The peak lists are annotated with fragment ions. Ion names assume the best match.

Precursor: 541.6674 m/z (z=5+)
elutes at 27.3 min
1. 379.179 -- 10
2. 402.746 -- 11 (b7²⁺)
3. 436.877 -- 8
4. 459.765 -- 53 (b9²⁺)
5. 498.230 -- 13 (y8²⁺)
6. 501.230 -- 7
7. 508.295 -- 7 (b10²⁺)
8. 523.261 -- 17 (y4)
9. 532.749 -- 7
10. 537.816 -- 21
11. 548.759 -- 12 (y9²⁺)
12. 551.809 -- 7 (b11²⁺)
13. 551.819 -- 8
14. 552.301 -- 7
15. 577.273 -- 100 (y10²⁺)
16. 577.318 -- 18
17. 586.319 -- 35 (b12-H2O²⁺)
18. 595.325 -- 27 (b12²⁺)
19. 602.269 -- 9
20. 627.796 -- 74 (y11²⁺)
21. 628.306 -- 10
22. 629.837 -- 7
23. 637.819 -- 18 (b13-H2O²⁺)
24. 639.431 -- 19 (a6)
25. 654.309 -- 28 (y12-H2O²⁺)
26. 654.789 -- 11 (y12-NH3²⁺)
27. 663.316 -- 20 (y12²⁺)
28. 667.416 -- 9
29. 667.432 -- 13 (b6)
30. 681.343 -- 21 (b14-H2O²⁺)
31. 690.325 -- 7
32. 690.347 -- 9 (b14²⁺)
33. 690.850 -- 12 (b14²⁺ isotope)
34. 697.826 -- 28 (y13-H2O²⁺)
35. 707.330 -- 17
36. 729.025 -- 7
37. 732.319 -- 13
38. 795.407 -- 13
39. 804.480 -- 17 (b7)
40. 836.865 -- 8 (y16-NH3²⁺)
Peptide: RVLGQLHGGPSSCSATGTNRSDQYGR 0.90
Modifications: none
Elemental formula: C109H178N40O39S
Error: +4.1 ppm
Backbone bonds with an ion: 12 of 25
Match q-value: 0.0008
Organism: Achromobacter lyticus
Observed mass: 2703.301 Da
Order not shown by the fragments: R1-L6, C13-S14, N19-D22, Q23-R26

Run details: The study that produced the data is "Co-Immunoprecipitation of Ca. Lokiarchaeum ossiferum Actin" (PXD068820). The sample analysed here came from Candidatus Lokiarchaeum ossiferum. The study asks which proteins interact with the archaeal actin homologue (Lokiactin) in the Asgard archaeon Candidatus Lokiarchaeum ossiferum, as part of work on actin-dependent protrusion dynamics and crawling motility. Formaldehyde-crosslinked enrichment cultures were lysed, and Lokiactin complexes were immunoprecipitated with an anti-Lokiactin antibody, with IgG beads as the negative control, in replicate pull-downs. Recorded for this sample: material: formaldehyde-crosslinked cell lysate; treatment: anti-Lokiactin antibody pull-down; extract: immunoprecipitation, on-bead digest. Enzyme: trypsin. The spectra were recorded on timsTOF HT.